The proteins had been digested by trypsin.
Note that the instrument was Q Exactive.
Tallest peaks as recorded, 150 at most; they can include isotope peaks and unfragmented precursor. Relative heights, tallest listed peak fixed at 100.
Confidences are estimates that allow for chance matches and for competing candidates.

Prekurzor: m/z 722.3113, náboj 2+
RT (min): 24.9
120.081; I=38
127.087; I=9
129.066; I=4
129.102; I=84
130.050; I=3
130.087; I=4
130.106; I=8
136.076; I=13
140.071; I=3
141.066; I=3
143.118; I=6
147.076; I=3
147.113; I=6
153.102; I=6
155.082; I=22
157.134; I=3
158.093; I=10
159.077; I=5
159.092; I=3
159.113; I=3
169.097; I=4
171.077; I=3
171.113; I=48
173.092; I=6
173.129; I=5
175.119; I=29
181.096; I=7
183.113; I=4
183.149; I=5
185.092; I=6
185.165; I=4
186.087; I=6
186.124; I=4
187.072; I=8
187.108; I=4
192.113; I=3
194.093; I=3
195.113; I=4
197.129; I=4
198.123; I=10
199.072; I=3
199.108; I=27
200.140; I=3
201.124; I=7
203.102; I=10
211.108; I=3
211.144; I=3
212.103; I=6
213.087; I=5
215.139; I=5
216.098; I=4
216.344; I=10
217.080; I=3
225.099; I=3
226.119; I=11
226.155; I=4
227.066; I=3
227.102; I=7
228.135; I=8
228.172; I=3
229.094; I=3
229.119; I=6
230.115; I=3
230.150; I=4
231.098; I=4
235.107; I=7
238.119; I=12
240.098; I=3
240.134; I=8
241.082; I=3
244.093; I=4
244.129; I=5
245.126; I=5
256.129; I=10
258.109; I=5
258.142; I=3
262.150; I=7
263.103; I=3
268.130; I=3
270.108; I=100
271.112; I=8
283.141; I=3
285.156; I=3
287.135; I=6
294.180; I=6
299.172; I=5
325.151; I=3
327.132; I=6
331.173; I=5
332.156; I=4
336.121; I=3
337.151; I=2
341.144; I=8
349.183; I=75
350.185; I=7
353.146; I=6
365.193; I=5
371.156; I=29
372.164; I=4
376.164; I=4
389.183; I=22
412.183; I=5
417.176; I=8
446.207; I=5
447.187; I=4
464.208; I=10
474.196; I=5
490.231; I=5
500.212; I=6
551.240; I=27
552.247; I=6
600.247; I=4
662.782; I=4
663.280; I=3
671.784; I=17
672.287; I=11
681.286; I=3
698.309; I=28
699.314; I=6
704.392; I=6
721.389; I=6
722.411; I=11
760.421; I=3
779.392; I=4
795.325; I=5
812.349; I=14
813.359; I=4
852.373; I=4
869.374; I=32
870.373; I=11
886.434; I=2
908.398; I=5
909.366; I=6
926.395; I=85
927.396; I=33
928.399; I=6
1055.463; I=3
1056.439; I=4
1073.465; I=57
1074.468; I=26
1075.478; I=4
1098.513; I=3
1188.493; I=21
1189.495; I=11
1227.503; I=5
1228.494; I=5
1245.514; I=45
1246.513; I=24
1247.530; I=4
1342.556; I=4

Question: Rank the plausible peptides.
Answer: TPGDFGGNFSDSSR
Chance of being right: 99%
Could also be: n/a

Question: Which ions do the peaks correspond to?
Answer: imm(F) at 120.081 | PG-CO internal at 127.087 | PG internal at 155.082 | y1-NH3+ at 158.093 | a2+ at 171.113 | y1+ at 175.119 | b2-H2O+ at 181.096 | b2+ at 199.108 | a3+ at 228.135 | GGN internal at 229.094 | FS internal at 235.107 | b3-H2O+ at 238.119 | y2-NH3+ at 245.126 | b3+ at 256.129 | y2+ at 262.150 | DF internal at 263.103 | PGD internal at 270.108 | PGD internal iso1 at 271.112 | y3-H2O+ at 331.173 | y3-NH3+ at 332.156 | y3+ at 349.183 | y3+ iso1 at 350.185 | b4-H2O+ at 353.146 | b4+ at 371.156 | FGGN internal at 376.164 | PGDF internal at 417.176 | y4-NH3+ at 447.187 | y4+ at 464.208 | PGDFG internal at 474.196 | b5-H2O+ at 500.212 | y5+ at 551.240 | y5+ iso1 at 552.247 | y13-H2O++ at 662.782 | y13-H2O++ iso1 at 663.280 | y13++ at 671.784 | y13++ iso1 at 672.287 | y6-NH3+ at 681.286 | y6+ at 698.309 | y6+ iso1 at 699.314 | y7-NH3+ at 795.325 | y7+ at 812.349 | y7+ iso1 at 813.359 | y8+ at 869.374 | y8+ iso1 at 870.373 | y9-NH3+ at 909.366 | y9+ at 926.395 | y9+ iso1 at 927.396 | y9+ iso2 at 928.399 | y10-H2O+ at 1055.463 | y10-NH3+ at 1056.439 | y10+ at 1073.465 | y10+ iso1 at 1074.468 | y10+ iso2 at 1075.478 | y11+ at 1188.493 | y11+ iso1 at 1189.495 | y12-H2O+ at 1227.503 | y12+ at 1245.514 | y12+ iso1 at 1246.513 | y13+ at 1342.556